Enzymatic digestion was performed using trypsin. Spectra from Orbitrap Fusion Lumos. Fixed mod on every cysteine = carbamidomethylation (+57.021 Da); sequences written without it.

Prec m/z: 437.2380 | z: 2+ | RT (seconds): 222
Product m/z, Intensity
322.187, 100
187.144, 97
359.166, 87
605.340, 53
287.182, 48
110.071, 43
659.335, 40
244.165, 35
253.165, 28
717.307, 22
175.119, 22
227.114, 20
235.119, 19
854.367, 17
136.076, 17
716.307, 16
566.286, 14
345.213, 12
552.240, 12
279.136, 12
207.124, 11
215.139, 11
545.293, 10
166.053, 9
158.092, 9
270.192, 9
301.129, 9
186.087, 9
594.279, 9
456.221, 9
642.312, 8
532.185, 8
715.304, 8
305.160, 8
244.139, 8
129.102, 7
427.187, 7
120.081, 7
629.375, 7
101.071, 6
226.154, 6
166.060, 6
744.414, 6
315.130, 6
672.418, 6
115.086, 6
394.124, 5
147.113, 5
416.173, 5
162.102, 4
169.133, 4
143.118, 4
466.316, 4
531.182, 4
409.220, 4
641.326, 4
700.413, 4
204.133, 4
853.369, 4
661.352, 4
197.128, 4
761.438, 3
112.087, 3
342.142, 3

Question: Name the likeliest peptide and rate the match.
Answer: TLNAETPK, 0.99

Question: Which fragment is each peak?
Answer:
* 147.11 = y1
* 244.17 = y2
* 345.21 = y3
* 545.29 = y5
* 659.34 = y6
* 215.14 = b2
* 129.10 = y1-H2O
* 226.15 = y2-H2O
* 641.33 = y6-H2O
* 642.31 = y6-NH3
* 197.13 = b2-H2O
* 187.14 = a2
* 315.13 = internal NAE
Looks chimeric with: SRDPHYDDFR [z=3] - y1 175.12, b2 244.14, y2 322.19, b3 359.17, b4 456.22, y4 552.24, y5 715.30